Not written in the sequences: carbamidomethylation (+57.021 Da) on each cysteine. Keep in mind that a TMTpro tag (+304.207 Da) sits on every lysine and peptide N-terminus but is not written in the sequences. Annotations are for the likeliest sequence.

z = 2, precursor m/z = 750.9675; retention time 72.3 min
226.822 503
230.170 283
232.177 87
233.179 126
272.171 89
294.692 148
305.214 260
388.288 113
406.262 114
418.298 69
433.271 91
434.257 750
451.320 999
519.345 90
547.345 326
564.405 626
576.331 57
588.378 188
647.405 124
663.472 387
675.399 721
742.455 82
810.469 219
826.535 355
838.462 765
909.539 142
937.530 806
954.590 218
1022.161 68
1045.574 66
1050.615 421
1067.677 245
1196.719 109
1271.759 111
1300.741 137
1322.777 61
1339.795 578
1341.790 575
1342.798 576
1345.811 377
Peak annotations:
451.320 → y1 +K
564.405 → y2 +L
663.472 → y3 +V
826.535 → y4 +Y
954.590 → y5 +Q
1067.677 → y6 +L
434.257 → b1 +E
547.345 → b2 +L
675.399 → b3 +Q
838.462 → b4 +Y
937.530 → b5 +V
1050.615 → b6 +L
406.262 → a1
519.345 → a2
647.405 → a3
810.469 → a4
909.539 → a5
742.455 → precursor-NH3^2
305.214 → intact tag
Proposed sequence: ELQYVLK
Estimated probability: 99%
Modified residues: only the fixed ones
Molecular formula: C58[13C]14H119N11[15N]4O18
Matched intensity: 63%
Observed mass: 1499.920 Da
Order taken from the database: none

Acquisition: Organism of origin: Bdellovibrio bacteriovorus HD100. The sample: strain: HD100 and K-12 MG1655; material: cell pellet; genotype: wild type; medium: Ca/HEPES buffer. Protease: trypsin. Data acquired on Orbitrap Fusion Lumos.